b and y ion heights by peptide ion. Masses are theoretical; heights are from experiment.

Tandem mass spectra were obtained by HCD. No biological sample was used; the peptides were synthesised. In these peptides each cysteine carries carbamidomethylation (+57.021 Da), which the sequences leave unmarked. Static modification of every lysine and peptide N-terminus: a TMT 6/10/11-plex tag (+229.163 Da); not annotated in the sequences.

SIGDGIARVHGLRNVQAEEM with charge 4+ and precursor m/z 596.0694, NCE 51
150.06[100%] [y1], 317.20[47%] [b1]
412.57[7%] [b10+++], 430.29[16%] [b2]
431.58[6%] [b11+++], 487.31[26%] [b3]
500.29[24%] [b8++], 521.31[15%] [b13+++]
549.83[11%] [b9++], 559.32[11%] [b14+++]
592.35[8%] [b15+++], 602.33[72%] [b4]
618.36[15%] [b10++], 635.03[5%] [b16+++]
646.87[16%] [b11++], 659.36[57%] [b5]
703.41[15%] [b12++], 772.44[17%] [b6]
843.48[10%] [b7]

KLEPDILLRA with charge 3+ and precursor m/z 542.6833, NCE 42
246.16[3%] [y2], 294.22[14%] [b1++]
350.76[9%] [b2++], 359.24[3%] [y3]
415.28[34%] [b3++], 463.81[2%] [b4++]
472.32[8%] [y4], 521.32[100%] [b5++]
577.86[26%] [b6++], 585.41[30%] [y5]
587.43[5%] [b1], 634.40[10%] [b7++]
690.95[3%] [b8++], 700.44[11%] [y6]
797.49[21%] [y7], 829.55[3%] [b3]
926.53[2%] [y8], 1039.61[4%] [y9]
1041.63[3%] [b5]

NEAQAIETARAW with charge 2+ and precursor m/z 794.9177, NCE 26
205.10[7%] [y1], 276.13[9%] [y2]
344.21[20%] [b1], 432.24[6%] [y3]
473.26[50%] [b2], 503.27[8%] [y4]
544.29[26%] [b3], 604.32[48%] [y5]
657.35[100%] [b10++], 672.35[36%] [b4]
692.87[54%] [b11++], 733.36[22%] [y6]
743.39[52%] [b5], 846.45[21%] [y7]
856.47[56%] [b6], 917.48[35%] [y8]
985.52[62%] [b7], 1045.54[26%] [y9]
1086.56[12%] [b8], 1116.58[58%] [y10]
1157.60[10%] [b9], 1245.62[23%] [y11]

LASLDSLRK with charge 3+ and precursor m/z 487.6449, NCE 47
266.69[6%] [y2++], 343.25[67%] [b1]
366.75[60%] [y4++], 376.28[95%] [y1]
414.29[67%] [b2], 424.26[4%] [y5++]
501.32[100%] [b3], 524.32[6%] [y7++]
543.33[7%] [b8++], 559.84[9%] [y8++]
614.41[17%] [b4], 729.43[63%] [b5]
732.49[7%] [y4], 816.47[14%] [b6]
1047.64[4%] [y7], 1118.67[8%] [y8]

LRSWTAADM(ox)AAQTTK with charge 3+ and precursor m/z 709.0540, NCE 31
376.28[31%] [y1], 472.78[6%] [b6++]
477.32[33%] [y2], 508.30[8%] [b7++]
565.81[100%] [b8++], 578.37[63%] [y3]
639.33[35%] [b9++], 674.85[39%] [b10++]
706.43[49%] [y4], 710.37[38%] [b11++]
774.40[16%] [b12++], 777.47[22%] [y5]
824.92[3%] [b13++], 848.50[13%] [y6]
875.44[4%] [b14++], 944.55[4%] [b6]
995.54[4%] [y7], 1015.59[4%] [b7]
1130.62[8%] [b8]

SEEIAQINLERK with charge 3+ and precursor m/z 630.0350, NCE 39
266.69[49%] [y2++], 317.20[24%] [b1]
331.21[4%] [y3++], 376.28[58%] [y1]
387.76[11%] [y4++], 444.78[8%] [y5++]
446.24[33%] [b2], 532.38[15%] [y2]
565.35[10%] [y7++], 575.29[100%] [b3]
600.87[19%] [y8++], 657.41[31%] [y9++]
661.42[6%] [y3], 688.37[83%] [b4]
721.93[27%] [y10++], 756.91[12%] [b11++]
759.41[69%] [b5], 774.50[5%] [y4]
786.45[14%] [y11++], 887.47[64%] [b6]
1000.55[9%] [b7], 1001.63[9%] [y6]
1114.59[7%] [b8], 1129.69[6%] [y7]
1200.73[14%] [y8], 1227.68[3%] [b9]
1356.72[3%] [b10]